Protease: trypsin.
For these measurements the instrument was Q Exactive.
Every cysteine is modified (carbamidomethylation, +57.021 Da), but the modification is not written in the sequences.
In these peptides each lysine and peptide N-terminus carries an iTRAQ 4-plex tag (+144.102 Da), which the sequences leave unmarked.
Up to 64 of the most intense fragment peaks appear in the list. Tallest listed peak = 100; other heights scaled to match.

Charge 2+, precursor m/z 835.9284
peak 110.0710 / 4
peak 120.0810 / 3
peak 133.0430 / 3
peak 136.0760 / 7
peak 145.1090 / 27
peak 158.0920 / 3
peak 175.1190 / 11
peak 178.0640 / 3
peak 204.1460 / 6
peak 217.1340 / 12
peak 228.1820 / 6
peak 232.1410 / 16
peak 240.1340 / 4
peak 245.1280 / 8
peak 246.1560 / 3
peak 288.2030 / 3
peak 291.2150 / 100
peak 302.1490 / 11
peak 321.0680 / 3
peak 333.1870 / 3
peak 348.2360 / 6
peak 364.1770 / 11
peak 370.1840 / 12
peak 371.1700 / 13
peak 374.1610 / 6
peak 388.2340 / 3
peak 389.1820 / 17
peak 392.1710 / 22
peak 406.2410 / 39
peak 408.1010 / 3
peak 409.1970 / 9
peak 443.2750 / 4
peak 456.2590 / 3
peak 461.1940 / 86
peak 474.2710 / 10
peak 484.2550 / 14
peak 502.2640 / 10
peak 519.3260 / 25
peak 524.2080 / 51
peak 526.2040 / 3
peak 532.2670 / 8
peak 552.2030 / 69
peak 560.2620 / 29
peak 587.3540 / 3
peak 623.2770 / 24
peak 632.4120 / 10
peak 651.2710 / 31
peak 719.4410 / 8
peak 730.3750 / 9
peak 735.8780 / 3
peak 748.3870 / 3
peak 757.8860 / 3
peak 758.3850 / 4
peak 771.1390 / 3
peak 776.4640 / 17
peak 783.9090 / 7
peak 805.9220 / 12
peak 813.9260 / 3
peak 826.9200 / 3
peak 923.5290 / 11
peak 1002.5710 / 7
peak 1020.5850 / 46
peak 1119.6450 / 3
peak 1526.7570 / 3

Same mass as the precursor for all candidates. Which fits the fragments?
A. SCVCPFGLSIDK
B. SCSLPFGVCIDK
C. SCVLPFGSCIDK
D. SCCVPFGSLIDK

D, that is, SCCVPFGSLIDK. The b and y ion matches total 10 for A, 5 for B, 5 for C and 13 for D.

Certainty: 99%
Peaks accounted for:
120.0810,imm F
133.0430,imm C(cam)
145.1090,intact tag
204.1460,a1
217.1340,int PF-CO
232.1410,b1
245.1280,int PF
291.2150,y1
302.1490,int PFG
321.0680,int CC
364.1770,a2
374.1610,b2-H2O
388.2340,y2-H2O
389.1820,int PFGS
392.1710,b2
406.2410,y2
502.2640,int PFGSL
519.3260,y3
524.2080,a3
552.2030,b3
623.2770,a4
632.4120,y4
651.2710,b4
719.4410,y5
776.4640,y6
826.9200,p-H2O++
923.5290,y7
1002.5710,y8-H2O
1020.5850,y8
1119.6450,y9